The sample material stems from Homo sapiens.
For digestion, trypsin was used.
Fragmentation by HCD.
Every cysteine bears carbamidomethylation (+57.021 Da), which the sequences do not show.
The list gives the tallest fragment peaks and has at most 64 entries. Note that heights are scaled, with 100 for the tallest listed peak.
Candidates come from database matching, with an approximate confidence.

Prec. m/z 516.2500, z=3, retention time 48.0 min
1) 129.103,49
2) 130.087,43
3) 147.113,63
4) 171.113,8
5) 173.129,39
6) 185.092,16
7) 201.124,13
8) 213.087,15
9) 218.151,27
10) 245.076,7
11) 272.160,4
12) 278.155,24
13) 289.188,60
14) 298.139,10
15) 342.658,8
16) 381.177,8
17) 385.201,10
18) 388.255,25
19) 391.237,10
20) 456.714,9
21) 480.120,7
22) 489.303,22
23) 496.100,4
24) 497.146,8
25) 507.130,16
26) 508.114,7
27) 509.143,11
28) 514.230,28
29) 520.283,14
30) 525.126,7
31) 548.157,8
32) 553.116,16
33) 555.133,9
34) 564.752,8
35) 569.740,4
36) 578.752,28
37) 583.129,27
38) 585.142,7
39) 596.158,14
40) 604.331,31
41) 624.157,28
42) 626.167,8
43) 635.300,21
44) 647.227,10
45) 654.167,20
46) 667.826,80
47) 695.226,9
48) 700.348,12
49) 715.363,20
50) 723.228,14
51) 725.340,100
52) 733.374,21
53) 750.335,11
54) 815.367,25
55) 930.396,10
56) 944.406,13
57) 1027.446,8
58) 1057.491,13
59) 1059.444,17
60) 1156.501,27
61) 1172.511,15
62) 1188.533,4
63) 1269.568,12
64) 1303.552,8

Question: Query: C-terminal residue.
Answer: Lysine, written K.

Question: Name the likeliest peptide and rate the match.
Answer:
* PDWRELDDELMK: 90%

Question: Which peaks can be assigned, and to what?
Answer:
y(1): 147.113
y(2): 278.155
y(3): 391.237
y(4): 520.283
y(5): 635.300
y(6): 750.335
y(10)++: 667.826
y(11)++: 725.340
b(2): 213.087
b(5)++: 342.658
b(7)++: 456.714
b(8): 1027.446
b(8)++: 514.230
b(9): 1156.501
b(9)++: 578.752
b(10): 1269.568
y(1)-H2O: 129.103
y(1)-NH3: 130.087
b(9)-H2O++: 569.740
a(2): 185.092
internal DE: 245.076